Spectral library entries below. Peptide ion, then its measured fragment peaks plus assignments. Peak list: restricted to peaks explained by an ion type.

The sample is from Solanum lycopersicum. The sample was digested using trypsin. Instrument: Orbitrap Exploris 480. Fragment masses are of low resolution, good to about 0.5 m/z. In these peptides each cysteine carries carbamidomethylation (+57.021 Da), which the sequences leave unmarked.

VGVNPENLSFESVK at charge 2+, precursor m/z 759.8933
> 129.14, 12 [a2 or y1-H2O]
> 147.09, 9 [y1]
> 157.07, 16 [b2]
> 246.16, 5 [y2]
> 256.15, 13 [b3]
> 333.22, 12 [y3]
> 370.18, 9 [b4]
> 462.20, 8 [y4]
> 568.22, 4 [a6]
> 575.36, 20 [y10 2+]
> 579.28, 4 [b6-NH3]
> 609.37, 12 [y5]
> 632.34, 6 [y11 2+]
> 696.40, 30 [y6]
> 697.46, 5 [y6 iso1]
> 809.44, 13 [y7]
> 923.52, 30 [y8]
> 924.52, 7 [y8 iso1]
> 1034.44, 6 [y9-H2O]
> 1052.51, 12 [y9]
> 1053.56, 5 [y9 iso1]
> 1131.69, 5 [y10-H2O]
> 1149.59, 100 [y10]
> 1150.56, 40 [y10 iso1]
> 1246.57, 4 [y11-NH3]
> 1263.61, 19 [y11]
> 1264.61, 5 [y11 iso1]
Confidence in the match: very strong, 99%